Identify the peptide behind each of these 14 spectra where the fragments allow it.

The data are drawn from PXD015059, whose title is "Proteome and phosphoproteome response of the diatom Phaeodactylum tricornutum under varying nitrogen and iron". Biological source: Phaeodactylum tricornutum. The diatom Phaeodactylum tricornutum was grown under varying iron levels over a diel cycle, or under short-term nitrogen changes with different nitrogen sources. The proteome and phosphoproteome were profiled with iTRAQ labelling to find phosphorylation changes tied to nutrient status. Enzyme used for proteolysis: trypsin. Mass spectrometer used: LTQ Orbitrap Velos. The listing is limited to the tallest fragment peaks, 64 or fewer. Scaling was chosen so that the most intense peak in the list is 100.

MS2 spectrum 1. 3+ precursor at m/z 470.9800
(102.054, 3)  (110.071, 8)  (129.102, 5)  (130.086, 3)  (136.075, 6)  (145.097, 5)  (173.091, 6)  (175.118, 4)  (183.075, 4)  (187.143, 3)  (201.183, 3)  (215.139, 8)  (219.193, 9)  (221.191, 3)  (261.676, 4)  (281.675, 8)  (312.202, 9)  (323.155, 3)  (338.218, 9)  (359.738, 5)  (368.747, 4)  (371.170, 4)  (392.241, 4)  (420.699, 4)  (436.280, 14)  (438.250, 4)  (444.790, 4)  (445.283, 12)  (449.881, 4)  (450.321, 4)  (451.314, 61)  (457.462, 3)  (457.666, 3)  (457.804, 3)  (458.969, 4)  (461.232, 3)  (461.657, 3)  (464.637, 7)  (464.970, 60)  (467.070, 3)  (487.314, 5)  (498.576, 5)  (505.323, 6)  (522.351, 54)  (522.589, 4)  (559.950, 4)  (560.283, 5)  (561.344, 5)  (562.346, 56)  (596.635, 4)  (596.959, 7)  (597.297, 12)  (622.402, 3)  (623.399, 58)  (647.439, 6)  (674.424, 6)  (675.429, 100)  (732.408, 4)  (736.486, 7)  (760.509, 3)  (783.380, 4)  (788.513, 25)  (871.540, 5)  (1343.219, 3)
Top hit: [+304.2054]-SLGLLTAK[+304.2054]
Confidence in the match: 90%
Peaks accounted for: 145.097 int(TA-CO), 173.091 int(TA), 187.143 int(LT-CO), 215.139 int(LT), 261.676 y2²⁺, 312.202 y3²⁺, 359.738 y4-H2O²⁺, 368.747 y4²⁺, 392.241 b1, 444.790 y6-H2O²⁺, 445.283 y6-NH3²⁺, 451.314 y1, 464.970 precursor-H2O³⁺, 487.314 b2-H2O, 505.323 b2, 522.351 y2, 562.346 b3, 623.399 y3, 647.439 a4, 675.429 b4, 736.486 y4, 788.513 b5, 871.540 b6-H2O

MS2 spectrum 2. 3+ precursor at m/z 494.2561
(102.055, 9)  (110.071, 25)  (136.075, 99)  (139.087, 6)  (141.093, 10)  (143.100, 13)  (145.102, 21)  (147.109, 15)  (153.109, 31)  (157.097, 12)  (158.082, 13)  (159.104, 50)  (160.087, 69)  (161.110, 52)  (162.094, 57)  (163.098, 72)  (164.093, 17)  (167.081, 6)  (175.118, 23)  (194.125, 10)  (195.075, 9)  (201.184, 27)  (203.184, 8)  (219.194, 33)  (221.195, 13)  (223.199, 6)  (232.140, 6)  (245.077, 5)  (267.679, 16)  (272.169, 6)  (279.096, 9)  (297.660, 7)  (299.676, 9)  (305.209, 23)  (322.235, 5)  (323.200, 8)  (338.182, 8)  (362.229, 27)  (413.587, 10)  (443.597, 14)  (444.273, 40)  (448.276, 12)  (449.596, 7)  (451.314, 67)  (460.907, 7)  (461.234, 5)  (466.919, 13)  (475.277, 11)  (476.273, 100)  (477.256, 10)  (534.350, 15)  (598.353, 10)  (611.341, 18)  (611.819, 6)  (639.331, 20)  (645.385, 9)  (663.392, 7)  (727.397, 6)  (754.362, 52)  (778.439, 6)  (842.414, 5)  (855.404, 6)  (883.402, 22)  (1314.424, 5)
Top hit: [+304.2054]-GNYDEM[+15.9949]K[+304.2054]
Confidence in the match: 99%
Peaks accounted for: 102.055 E immonium, 136.075 Y immonium, 267.679 y2-CH4SO²⁺, 299.676 y2²⁺, 305.209 tag ion, 362.229 b1, 448.276 a2, 451.314 y1, 476.273 b2, 534.350 y2-CH4SO, 598.353 y2, 611.341 a3, 639.331 b3, 663.392 y3-CH4SO, 727.397 y3, 754.362 b4, 842.414 y4, 855.404 a5, 883.402 b5

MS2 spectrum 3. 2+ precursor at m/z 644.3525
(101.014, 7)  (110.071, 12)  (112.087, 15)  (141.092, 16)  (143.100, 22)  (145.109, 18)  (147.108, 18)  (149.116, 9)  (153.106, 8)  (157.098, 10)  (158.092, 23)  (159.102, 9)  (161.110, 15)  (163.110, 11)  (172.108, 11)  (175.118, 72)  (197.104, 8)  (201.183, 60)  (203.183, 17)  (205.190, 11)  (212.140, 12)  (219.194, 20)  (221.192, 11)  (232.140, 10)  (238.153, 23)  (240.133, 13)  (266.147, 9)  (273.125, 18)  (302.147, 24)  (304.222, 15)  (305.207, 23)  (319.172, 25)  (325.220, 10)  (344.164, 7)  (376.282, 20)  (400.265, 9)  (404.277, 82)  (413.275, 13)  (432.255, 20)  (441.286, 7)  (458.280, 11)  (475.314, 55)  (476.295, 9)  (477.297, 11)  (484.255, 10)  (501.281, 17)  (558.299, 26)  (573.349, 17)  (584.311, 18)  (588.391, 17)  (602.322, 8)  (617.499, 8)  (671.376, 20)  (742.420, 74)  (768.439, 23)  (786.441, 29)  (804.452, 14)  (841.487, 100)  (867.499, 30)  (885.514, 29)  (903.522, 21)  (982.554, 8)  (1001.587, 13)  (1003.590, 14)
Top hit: [+304.2054]-VALTS[+79.9663]ISGR
Confidence in the match: 90%
Other contenders: [+304.2054]-VALT[+79.9663]SISGR - 5%
Peaks accounted for, assuming the first: 112.087 R-NH3 immonium, 158.092 y1-NH3, 175.118 y1, 232.140 y2, 302.147 y3-NH3, 319.172 y3, 376.282 a1, 404.277 b1, 432.255 y4, 475.314 b2, 501.281 y5-H3PO4, 588.391 b3, 602.322 y6-H3PO4, 786.441 y8-H3PO4

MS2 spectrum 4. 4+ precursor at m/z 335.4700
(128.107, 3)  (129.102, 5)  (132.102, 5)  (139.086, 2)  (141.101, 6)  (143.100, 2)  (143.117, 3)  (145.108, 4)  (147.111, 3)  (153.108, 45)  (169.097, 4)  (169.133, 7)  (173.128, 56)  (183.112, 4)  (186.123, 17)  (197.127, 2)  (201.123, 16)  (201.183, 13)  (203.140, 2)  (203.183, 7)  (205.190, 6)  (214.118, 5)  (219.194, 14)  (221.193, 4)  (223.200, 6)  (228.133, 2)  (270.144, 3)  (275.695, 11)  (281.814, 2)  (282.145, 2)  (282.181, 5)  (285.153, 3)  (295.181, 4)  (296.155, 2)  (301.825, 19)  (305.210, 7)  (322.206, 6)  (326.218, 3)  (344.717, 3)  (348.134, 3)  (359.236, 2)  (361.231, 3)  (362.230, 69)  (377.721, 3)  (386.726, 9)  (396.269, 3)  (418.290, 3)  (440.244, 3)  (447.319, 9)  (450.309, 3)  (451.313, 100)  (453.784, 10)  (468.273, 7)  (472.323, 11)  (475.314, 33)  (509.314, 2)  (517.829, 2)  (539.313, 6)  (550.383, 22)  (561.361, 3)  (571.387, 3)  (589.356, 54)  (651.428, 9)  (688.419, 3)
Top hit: [+304.2054]-GLNVTVK[+304.2054]
Confidence in the match: 99%
Peaks accounted for: 173.128 int(VT-CO), 183.112 int(VT-H2O), 186.123 int(NV-CO), 201.123 int(VT), 214.118 int(NV), 228.133 int(LN), 275.695 y2²⁺, 305.210 tag ion, 326.218 y3²⁺, 362.230 b1, 447.319 a2, 451.313 y1, 475.314 b2, 550.383 y2, 561.361 a3, 589.356 b3, 651.428 y3, 688.419 b4

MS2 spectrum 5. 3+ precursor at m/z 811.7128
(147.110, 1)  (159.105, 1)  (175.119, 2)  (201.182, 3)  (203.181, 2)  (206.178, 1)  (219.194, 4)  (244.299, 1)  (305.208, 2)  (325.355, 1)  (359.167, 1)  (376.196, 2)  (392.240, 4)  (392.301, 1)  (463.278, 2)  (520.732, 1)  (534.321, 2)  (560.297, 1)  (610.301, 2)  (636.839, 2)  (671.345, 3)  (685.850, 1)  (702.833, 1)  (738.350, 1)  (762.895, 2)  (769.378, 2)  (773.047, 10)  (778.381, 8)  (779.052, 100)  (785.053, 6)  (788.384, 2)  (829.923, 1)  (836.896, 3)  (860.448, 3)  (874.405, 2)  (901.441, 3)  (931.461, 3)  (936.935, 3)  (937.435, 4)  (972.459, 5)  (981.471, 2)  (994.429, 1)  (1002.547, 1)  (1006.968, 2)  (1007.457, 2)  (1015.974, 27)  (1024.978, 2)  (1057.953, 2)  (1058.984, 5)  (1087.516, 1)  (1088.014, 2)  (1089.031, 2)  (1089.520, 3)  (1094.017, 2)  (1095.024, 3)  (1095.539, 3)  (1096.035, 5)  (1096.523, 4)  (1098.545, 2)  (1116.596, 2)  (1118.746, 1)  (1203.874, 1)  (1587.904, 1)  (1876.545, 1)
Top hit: [+304.2054]-SAAEDSES[+79.9663]RNAAGQSLVSGGR
Confidence in the match: 65%
Other contenders: [+304.2054]-SAAEDS[+79.9663]ESRNAAGQSLVSGGR - 30%
Peaks accounted for, assuming the first: 175.119 y1, 359.167 y4-NH3, 376.196 y4, 392.240 b1, 463.278 b2, 534.321 b3, 610.301 b9-H3PO4²⁺, 636.839 y13²⁺, 671.345 y14-H3PO4²⁺, 702.833 b11-H3PO4²⁺, 738.350 b12-H3PO4²⁺, 778.381 b5, 779.052 precursor-H3PO4³⁺, 836.896 y17-H3PO4²⁺, 860.448 y9, 874.405 b15-H3PO4²⁺, 901.441 y18-H3PO4²⁺, 936.935 y19-H3PO4²⁺, 937.435 y19-H3PO4²⁺ M+1, 972.459 y20-H3PO4²⁺, 1002.547 y11, 1098.545 y12-H2O, 1116.596 y12

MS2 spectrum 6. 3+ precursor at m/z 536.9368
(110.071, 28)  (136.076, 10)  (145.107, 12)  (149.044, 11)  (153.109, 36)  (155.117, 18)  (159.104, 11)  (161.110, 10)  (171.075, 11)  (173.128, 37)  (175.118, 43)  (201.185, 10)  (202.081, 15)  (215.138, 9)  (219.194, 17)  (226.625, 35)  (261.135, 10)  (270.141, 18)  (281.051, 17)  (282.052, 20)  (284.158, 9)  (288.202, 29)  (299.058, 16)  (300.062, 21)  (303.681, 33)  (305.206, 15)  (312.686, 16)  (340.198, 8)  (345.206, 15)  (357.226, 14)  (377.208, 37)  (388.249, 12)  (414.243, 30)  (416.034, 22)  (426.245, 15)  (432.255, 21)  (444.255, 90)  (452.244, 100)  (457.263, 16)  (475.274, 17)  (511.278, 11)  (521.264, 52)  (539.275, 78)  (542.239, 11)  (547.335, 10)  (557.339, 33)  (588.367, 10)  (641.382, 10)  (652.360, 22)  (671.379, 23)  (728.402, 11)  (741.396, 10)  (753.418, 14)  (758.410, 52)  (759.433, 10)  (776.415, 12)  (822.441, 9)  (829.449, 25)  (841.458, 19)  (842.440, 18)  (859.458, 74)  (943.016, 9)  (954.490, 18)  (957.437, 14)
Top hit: [+304.2054]-M[+15.9949]SITSNISS[+79.9663]IR
Confidence in the match: 90%
Other contenders: [+304.2054]-M[+15.9949]SITSNIS[+79.9663]SIR - 5%
Peaks accounted for, assuming the first: 175.118 y1, 202.081 int(SN), 215.138 int(IT), 288.202 y2, 357.226 y3-H3PO4, 444.255 y4-H3PO4, 452.244 b1, 511.278 a2, 521.264 b2-H2O, 539.275 b2, 542.239 y4, 557.339 y5-H3PO4, 588.367 b3-CH4SO, 652.360 b3, 671.379 y6-H3PO4, 753.418 b4, 758.410 y7-H3PO4, 822.441 b5-H2O, 859.458 y8-H3PO4, 954.490 b6, 957.437 y8

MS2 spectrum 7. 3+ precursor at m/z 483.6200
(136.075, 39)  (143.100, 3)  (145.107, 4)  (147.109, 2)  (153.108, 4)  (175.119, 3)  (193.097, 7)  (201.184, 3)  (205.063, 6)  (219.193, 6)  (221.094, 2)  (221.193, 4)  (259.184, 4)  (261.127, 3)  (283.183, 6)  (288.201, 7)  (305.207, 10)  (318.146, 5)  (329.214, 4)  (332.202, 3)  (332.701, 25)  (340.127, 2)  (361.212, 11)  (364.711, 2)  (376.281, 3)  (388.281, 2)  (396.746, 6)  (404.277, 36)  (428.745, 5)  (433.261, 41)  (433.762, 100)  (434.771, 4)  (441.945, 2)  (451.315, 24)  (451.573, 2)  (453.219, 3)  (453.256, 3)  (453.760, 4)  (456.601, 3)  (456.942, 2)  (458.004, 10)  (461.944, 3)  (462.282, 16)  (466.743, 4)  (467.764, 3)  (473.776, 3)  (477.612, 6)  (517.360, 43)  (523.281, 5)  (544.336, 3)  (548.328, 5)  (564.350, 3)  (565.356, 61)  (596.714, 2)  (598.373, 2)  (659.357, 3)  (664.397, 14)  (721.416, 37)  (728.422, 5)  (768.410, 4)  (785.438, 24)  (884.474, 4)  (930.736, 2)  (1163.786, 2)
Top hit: [+304.2054]-VLM[+15.9949]GYNK[+304.2054]
Confidence in the match: 90%
Peaks accounted for: 136.075 Y immonium, 205.063 int(M[+15.9949]G), 283.183 y2²⁺, 318.146 int(LM[+15.9949]G), 364.711 y3²⁺, 376.281 a1, 404.277 b1, 451.315 y1, 462.282 precursor-CH4SO³⁺, 466.743 y5²⁺, 477.612 precursor-H2O³⁺, 517.360 b2, 523.281 y6²⁺, 548.328 y2-NH3, 565.356 y2, 664.397 b3, 721.416 b4, 728.422 y3, 768.410 y4-NH3, 785.438 y4, 884.474 b5

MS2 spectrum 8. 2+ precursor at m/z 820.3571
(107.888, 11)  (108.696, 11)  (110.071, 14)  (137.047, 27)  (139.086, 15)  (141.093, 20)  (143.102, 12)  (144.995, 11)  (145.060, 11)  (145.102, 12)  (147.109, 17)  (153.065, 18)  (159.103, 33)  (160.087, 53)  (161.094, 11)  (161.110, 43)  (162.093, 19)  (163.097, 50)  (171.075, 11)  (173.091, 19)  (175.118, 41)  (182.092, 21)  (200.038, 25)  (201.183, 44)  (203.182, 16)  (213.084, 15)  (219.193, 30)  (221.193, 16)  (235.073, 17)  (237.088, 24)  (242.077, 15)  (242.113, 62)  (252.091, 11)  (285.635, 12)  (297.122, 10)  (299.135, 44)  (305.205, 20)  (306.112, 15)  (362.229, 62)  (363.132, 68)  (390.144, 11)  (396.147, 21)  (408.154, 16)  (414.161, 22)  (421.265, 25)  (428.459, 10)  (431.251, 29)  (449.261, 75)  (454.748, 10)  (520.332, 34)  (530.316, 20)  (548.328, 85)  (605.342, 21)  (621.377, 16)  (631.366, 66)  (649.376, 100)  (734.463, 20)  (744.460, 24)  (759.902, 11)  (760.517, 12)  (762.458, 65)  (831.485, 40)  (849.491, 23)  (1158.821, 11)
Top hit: [+304.2054]-GSVTLSSQDGS[+79.9663]M[+15.9949]A
Confidence in the match: 65%
Other contenders: [+304.2054]-GSVTLSS[+79.9663]QDGSM[+15.9949]A - 35%
Peaks accounted for, assuming the first: 173.091 y2-CH4SO, 237.088 y2, 306.112 y3-H3PO4, 362.229 b1, 363.132 y4-H3PO4, 421.265 a2, 431.251 b2-H2O, 449.261 b2, 520.332 a3, 530.316 b3-H2O, 548.328 b3, 621.377 a4, 631.366 b4-H2O, 649.376 b4, 734.463 a5, 762.458 b5, 831.485 b6-H2O, 849.491 b6

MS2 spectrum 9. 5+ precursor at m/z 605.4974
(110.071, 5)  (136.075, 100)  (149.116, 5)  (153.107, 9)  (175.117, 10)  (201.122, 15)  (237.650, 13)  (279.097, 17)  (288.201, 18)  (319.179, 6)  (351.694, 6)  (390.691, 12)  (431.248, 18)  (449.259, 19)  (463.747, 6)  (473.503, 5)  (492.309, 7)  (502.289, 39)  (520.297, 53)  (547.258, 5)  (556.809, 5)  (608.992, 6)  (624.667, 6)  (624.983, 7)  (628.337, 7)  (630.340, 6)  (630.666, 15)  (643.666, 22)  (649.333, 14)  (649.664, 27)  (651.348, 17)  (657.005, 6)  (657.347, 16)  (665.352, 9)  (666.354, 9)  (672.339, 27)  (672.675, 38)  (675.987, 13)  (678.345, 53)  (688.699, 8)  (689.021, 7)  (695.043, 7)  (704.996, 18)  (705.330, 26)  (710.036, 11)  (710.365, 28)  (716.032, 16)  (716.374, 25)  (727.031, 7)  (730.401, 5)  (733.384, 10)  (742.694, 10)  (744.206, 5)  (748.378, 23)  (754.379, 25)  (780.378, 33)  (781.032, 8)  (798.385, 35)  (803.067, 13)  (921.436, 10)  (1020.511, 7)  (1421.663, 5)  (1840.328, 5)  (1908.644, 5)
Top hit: [+304.2054]-GSAYDLS[+79.9663]GPSK[+304.2054]DHVDELM[+15.9949]EIR
Confidence in the match: 40%
Other contenders: [+304.2054]-GS[+79.9663]AYDLSGPSK[+304.2054]DHVDELM[+15.9949]EIR - 30%; [+304.2054]-GSAYDLSGPS[+79.9663]K[+304.2054]DHVDELM[+15.9949]EIR - 25%
Peaks accounted for, assuming the first: 110.071 H immonium, 136.075 Y immonium, 175.117 y1, 279.097 int(YD), 288.201 y2, 431.248 b2-H2O, 449.259 b2, 492.309 a3, 502.289 b3-H2O, 520.297 b3, 547.258 y4-NH3, 649.333 y14³⁺, 649.664 y14³⁺ M+1, 665.352 b4-H2O, 704.996 y15³⁺, 705.330 y15³⁺ M+1, 742.694 y16³⁺, 780.378 b5-H2O, 781.032 y17³⁺, 798.385 b5, 921.436 y7, 1020.511 y8

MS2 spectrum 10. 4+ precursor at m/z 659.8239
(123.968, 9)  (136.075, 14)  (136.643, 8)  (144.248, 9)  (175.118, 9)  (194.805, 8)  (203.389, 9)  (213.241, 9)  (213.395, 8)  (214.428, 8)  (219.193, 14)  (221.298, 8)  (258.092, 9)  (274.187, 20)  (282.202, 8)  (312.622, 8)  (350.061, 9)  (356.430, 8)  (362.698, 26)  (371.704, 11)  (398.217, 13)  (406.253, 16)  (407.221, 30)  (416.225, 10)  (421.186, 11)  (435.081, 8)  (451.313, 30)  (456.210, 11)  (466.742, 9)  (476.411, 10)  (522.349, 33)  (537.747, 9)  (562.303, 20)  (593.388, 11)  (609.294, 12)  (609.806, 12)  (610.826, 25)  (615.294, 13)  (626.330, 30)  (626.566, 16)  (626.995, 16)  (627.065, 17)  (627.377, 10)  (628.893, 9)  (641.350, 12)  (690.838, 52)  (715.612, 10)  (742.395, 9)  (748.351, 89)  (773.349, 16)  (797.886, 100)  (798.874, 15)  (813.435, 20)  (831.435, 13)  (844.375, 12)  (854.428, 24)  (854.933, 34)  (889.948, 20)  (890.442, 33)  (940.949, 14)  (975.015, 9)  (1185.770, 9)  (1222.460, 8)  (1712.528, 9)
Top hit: [+304.2054]-TSS[+79.9663]PTAIVDYTTPERTEEVR
Confidence in the match: 65%
Other contenders: [+304.2054]-TS[+79.9663]SPTAIVDYTTPERTEEVR - 20%
Peaks accounted for, assuming the first: 136.075 Y immonium, 175.118 y1, 274.187 y2, 690.838 y11²⁺, 748.351 y12²⁺, 797.886 y13²⁺, 854.428 y14²⁺, 854.933 y14²⁺ M+1, 889.948 y15²⁺, 890.442 y15²⁺ M+1

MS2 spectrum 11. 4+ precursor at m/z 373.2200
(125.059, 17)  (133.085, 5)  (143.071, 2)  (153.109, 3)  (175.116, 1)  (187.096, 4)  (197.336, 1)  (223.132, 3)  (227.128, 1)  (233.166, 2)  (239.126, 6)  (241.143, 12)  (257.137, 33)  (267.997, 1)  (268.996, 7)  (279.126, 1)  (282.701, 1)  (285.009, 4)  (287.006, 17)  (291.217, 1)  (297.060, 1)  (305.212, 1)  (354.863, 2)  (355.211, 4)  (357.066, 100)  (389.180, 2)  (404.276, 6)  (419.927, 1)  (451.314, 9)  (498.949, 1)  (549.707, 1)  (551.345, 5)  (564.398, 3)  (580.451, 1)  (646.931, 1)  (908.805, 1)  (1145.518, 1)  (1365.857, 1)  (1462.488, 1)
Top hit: no reliable match

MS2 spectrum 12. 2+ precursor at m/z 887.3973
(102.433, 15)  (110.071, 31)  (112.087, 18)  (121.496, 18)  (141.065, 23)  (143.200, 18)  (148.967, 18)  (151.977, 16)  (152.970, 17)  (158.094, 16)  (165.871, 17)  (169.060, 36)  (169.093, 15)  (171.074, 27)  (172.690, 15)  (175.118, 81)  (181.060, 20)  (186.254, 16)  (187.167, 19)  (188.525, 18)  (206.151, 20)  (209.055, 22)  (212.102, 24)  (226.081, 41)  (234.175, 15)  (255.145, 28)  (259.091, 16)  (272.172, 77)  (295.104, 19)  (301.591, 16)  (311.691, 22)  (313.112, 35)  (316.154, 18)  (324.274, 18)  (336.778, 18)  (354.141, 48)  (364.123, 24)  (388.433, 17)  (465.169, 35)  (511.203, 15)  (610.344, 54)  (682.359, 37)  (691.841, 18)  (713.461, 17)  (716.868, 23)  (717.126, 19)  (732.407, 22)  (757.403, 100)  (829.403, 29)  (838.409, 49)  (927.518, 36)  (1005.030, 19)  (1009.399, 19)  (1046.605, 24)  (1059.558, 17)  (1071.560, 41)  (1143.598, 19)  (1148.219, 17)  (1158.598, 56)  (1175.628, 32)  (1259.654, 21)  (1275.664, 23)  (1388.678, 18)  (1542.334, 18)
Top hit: unassigned

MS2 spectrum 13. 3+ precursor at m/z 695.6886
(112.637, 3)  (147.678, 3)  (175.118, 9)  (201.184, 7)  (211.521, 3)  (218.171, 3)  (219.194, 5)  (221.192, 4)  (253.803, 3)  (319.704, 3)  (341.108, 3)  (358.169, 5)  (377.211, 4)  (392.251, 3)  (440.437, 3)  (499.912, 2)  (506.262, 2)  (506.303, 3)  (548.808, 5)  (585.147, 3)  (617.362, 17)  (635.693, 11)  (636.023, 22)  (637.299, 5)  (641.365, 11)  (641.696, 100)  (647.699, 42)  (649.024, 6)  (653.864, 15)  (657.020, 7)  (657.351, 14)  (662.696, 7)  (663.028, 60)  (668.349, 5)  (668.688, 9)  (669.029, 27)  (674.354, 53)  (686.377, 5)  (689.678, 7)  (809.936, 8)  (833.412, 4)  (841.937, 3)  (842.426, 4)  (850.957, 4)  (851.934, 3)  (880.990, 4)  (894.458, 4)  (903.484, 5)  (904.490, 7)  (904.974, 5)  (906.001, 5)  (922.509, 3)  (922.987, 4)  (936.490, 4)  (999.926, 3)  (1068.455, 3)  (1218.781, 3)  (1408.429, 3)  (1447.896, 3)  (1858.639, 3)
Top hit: no reliable match

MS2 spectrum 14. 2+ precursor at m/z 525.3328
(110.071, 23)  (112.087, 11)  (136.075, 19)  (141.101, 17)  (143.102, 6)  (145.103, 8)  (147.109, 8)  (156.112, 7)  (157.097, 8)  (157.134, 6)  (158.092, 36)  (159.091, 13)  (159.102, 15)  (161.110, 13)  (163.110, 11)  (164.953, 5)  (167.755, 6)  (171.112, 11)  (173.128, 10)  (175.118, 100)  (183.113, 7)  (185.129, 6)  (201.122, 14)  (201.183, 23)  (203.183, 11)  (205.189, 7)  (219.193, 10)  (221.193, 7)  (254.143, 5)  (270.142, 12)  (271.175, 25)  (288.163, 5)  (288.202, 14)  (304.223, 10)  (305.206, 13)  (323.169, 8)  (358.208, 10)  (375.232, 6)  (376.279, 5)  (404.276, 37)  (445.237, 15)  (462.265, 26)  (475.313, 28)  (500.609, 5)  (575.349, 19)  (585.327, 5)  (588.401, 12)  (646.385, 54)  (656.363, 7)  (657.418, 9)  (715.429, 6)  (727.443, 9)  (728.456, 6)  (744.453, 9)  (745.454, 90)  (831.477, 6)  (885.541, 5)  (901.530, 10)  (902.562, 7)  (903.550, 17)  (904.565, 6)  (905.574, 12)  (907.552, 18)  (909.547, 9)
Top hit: [+304.2054]-VLASSLR
Confidence in the match: 60%
Peaks accounted for: 112.087 R-NH3 immonium, 158.092 y1-NH3, 175.118 y1, 271.175 y2-NH3, 288.202 y2, 358.208 y3-NH3, 375.232 y3, 404.276 b1, 445.237 y4-NH3, 462.265 y4, 588.401 b3, 646.385 y6, 657.418 b4-H2O, 744.453 b5-H2O